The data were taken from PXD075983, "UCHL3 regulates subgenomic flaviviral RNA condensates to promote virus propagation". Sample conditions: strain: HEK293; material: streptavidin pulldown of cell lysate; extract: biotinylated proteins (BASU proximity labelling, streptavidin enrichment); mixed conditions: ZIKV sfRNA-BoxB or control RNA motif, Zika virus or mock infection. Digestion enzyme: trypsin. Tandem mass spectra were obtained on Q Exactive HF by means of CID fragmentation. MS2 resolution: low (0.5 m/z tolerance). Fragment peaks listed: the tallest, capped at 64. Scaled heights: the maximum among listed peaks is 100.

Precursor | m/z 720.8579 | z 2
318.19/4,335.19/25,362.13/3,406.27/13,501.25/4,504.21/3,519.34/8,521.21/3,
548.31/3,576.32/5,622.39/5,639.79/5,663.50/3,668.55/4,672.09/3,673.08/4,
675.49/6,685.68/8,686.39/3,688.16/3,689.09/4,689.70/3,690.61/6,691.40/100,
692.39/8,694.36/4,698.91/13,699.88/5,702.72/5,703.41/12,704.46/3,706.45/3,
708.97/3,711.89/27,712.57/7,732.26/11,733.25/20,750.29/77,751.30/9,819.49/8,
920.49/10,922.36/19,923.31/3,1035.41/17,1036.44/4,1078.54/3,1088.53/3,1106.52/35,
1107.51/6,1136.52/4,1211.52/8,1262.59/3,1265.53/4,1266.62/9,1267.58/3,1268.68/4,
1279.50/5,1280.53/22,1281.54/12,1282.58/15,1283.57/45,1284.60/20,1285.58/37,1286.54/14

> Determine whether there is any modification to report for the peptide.
Yes, record a TMTpro tag on the N-terminus and carbamidomethylation on C9.

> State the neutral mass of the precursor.
Computed: 1439.701 Da. Method: (m/z − 1.00728) × 2.

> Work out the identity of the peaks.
{"y2-NH3": 318.19, "y2": 335.19, "b1": 406.27, "b2-H2O": 501.25, "y4-NH3": 504.21, "b2": 519.34, "y4": 521.21, "a3": 548.31, "b3": 576.32, "y5": 622.39, "a4": 663.50, "b4": 691.40, "b4 M+1": 692.39, "precursor-H2O^2": 711.89, "y6-H2O": 732.26, "y6-NH3": 733.25, "y6": 750.29, "y6 M+1": 751.30, "b5": 819.49, "b6": 920.49, "y8": 922.36, "y8 M+1": 923.31, "y9": 1035.41, "y9 M+1": 1036.44, "a8": 1078.54, "b8-H2O": 1088.53, "b8": 1106.52, "b8 M+1": 1107.51, "b9": 1266.62, "b9 M+1": 1267.58}

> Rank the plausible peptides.
(+304.21)-TLGDQTGEC(+57.02)R
Certainty: high

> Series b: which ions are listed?
b1, b2, b3, b4, b5, b6, b8 and b9.

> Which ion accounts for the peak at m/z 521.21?
That peak, m/z 521.21, is y4: the last 4 residues (GECR), charge 1+.